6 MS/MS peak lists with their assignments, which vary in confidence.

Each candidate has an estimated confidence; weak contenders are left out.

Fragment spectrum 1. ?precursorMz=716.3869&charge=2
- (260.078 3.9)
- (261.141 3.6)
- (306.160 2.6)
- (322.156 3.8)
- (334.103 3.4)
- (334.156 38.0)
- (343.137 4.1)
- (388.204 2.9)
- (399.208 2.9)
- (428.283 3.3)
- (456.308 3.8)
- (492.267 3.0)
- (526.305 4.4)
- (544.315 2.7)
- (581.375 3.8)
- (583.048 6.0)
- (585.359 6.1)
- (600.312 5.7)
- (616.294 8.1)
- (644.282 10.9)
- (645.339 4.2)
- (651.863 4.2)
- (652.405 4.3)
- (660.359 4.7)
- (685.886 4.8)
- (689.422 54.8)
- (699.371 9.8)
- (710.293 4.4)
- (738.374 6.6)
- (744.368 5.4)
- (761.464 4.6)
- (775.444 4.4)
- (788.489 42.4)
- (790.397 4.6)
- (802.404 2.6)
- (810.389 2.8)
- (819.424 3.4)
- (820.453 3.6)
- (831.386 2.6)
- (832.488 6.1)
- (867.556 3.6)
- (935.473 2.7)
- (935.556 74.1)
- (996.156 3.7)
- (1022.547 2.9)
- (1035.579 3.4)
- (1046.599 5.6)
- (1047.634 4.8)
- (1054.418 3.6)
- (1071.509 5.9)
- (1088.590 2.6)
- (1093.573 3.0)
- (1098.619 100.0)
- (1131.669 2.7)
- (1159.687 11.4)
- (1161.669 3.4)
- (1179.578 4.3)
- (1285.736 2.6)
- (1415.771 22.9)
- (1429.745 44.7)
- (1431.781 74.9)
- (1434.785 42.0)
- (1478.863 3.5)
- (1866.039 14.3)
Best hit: FWYFVSQLKK[+86.0368]
Reliability: 55%
Not ruled out: FWYFVSQLK[+86.0368]K (confidence 30%)
The fragments leave the site open.
Peak annotations under the best match: 1098.619 -> y8, 935.556 -> y7, 689.422 -> y5, 788.489 -> y6, 334.156 -> b2, 644.282 -> b4, 616.294 -> a4, 585.359 -> y4-NH3, 1071.509 -> b8, 600.312 -> b9++, 306.160 -> a2

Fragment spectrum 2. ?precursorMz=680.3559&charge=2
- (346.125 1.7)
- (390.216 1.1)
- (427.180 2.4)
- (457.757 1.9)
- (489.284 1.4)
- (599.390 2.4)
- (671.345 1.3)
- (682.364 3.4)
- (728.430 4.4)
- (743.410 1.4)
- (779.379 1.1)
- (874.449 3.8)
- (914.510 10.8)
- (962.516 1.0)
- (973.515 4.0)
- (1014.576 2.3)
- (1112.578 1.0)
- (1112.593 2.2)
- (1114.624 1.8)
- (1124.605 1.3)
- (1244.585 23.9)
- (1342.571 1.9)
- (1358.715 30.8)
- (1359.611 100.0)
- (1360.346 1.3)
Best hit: DETVWEK[+86.0368]PLR with an M+1 precursor
Reliability: 40%
Peak annotations: 914.510 -> y6, 728.430 -> y5, 427.180 -> b4-H2O, 599.390 -> y4, 457.757 -> y6++, 1114.624 -> y8, 346.125 -> b3, 671.345 -> precursor-NH3++

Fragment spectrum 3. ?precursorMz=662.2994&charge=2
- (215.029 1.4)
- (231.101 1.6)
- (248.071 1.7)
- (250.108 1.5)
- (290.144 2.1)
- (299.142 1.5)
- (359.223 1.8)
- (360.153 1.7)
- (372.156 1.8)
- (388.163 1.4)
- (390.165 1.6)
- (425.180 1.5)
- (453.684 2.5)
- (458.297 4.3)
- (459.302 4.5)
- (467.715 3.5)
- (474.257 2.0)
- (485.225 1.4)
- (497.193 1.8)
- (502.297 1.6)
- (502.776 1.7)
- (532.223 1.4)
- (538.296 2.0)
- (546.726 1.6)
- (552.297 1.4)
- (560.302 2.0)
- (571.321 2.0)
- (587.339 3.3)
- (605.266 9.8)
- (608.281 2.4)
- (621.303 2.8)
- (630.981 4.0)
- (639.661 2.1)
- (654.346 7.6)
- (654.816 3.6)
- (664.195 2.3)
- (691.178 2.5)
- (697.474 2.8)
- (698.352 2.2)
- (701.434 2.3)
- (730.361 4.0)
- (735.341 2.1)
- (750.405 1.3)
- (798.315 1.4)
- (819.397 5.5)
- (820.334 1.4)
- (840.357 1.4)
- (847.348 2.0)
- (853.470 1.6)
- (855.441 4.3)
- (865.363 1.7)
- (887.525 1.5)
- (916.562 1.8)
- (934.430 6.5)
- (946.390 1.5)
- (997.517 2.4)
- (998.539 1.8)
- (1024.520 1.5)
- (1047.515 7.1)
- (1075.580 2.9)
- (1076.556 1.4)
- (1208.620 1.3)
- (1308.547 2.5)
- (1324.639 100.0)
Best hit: EM[+15.9949]IDK[+86.0368]WEDR
Reliability: 40%
Peak annotations: 605.266 -> y4, 1047.515 -> y7, 934.430 -> y6, 819.397 -> y5, 467.715 -> y6++, 290.144 -> y2, 372.156 -> b3-H2O, 390.165 -> b3

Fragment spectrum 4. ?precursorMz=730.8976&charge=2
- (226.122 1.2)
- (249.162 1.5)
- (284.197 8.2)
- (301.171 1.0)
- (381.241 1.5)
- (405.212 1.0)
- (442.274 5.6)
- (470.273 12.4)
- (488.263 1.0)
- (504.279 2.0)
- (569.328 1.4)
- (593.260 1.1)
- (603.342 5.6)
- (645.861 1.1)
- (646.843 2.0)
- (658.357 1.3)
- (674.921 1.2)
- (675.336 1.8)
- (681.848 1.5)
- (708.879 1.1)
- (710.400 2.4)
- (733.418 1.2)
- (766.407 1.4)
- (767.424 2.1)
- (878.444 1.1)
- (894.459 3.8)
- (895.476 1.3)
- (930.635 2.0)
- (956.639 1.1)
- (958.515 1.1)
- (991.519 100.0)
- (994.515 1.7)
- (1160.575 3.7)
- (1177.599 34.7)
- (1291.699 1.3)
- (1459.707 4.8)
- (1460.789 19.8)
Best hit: AVIWPQYVK[+86.0368]DR
Reliability: 90%
Elemental formula: C69H105N17O18 | Precursor mass error: -1.2 ppm
Peak annotations: 991.519 -> y7, 1177.599 -> y8, 1460.789 -> precursor, 470.273 -> b4, 284.197 -> b3, 603.342 -> y4, 894.459 -> y6, 1160.575 -> y8-NH3, 504.279 -> y3, 766.407 -> y5

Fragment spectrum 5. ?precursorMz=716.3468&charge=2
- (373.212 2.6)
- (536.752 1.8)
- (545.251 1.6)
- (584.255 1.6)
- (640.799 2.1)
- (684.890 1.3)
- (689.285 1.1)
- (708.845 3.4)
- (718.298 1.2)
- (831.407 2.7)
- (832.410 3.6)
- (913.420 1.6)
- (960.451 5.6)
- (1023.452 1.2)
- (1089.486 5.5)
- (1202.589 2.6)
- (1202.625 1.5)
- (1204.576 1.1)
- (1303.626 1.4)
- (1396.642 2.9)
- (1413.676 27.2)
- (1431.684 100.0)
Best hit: QTIEEDK[+86.0368]EPEK
Reliability: 40%
Peak annotations: 1431.684 -> precursor, 960.451 -> y7, 1089.486 -> y8, 831.407 -> y6, 1202.589 -> y9, 373.212 -> y3, 545.251 -> y8++, 584.255 -> b5-NH3, 913.420 -> b7-NH3, 1303.626 -> y10

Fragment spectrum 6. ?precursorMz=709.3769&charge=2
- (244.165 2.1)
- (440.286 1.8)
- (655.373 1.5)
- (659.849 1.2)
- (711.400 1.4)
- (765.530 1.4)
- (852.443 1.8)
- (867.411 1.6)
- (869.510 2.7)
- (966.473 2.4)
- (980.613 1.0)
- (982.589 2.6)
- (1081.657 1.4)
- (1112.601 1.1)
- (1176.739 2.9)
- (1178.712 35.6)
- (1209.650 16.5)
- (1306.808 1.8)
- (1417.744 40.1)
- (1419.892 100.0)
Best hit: AHPFIKEYQAK[+86.0368]
Reliability: 35%
Peak annotations: 1417.744 -> precursor, 1209.650 -> y9, 852.443 -> y6, 1112.601 -> y8

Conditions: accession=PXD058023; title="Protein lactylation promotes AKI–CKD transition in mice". The sample derives from Mus musculus. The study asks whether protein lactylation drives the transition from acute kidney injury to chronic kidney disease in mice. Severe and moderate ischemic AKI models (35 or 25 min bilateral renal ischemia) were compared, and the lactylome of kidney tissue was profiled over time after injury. Digested with trypsin. What were the spectra measured on? timsTOF Pro. These are deconvoluted peaks, so an ion of higher charge, the precursor included, can appear at its 1+ m/z.